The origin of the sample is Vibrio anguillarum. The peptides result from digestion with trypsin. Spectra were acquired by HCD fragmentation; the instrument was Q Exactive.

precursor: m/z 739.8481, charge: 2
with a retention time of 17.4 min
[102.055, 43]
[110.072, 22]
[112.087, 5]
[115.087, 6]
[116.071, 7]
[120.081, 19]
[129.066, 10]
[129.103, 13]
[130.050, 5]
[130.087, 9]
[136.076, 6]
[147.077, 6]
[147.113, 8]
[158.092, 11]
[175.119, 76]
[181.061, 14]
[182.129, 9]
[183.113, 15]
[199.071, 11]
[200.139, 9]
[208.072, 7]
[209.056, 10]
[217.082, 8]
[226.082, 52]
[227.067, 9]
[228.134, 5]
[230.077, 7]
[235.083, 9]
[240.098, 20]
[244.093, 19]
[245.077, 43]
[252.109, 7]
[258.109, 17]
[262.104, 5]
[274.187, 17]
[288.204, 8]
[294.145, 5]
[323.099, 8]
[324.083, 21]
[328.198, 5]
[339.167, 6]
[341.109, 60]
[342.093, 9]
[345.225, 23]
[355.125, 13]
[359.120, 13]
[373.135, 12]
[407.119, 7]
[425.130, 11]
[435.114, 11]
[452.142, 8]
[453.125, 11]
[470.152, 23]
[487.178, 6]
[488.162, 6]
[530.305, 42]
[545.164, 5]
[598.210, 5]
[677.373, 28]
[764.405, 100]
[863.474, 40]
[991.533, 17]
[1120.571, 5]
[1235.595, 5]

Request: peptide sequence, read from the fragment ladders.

Given a precursor m/z of 739.8481 and a charge of 2+, the neutral mass equals 1477.682 Da.

Here is the y series, read from the C-terminus and starting from water plus a proton (19.018):
y1 175.119: +156.101 = R
y2 274.187: +99.068 = V
y3 345.225: +71.038 = A
y5 530.305: +185.080 = a gap (could be A + N, or G + Q, in either order)
y6 677.373: +147.068 = F
y7 764.405: +87.032 = S
y8 863.474: +99.069 = V
y9 991.533: +128.059 = Q
y10 1120.571: +129.038 = E
y11 1235.595: +115.024 = D
What is left from the last y ion to MH+: 243.09 = a gap (could be D + Q, or E + N, or G + W, in either order)

b ladder, starting at 1.007 for a proton, read from the N-terminus:
b2 244.093: +243.086 = a gap (could be D + Q, or E + N, or G + W, in either order)
b3 359.120: +115.027 = D
b4 488.162: +129.042 = E

Partial sequence: <gap 243.086>DEQVSF<gap 185.080>AVR.

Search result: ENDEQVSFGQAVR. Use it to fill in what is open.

The gap of 243.086 is EN, calculated 243.086.
The gap of 185.080 is GQ, calculated 185.080.
The whole peptide comes to 1477.680 Da, against 1477.682 measured.

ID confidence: 99%
Fragment matches: a1 (102.055); imm R-NH3 (112.087); imm F (120.081); y1-NH3 (158.092); y1 (175.119); internal QV-CO (200.139); internal DE-CO (217.082); b2-H2O (226.082); b2-NH3 (227.067); internal QV (228.134); internal ND (230.077); internal EQ-H2O (240.098); b2 (244.093); internal DE (245.077); internal EQ (258.109); y2 (274.187); y3-NH3 (328.198); b3-H2O (341.109); b3-NH3 (342.093); y3 (345.225); internal DEQ-H2O (355.125); b3 (359.120); internal DEQ (373.135); b4-H2O (470.152); internal NDEQ (487.178); b4 (488.162); y5 (530.305); b5-H2O (598.210); y6 (677.373); y7 (764.405); y8 (863.474); y9 (991.533); y10 (1120.571); y11 (1235.595)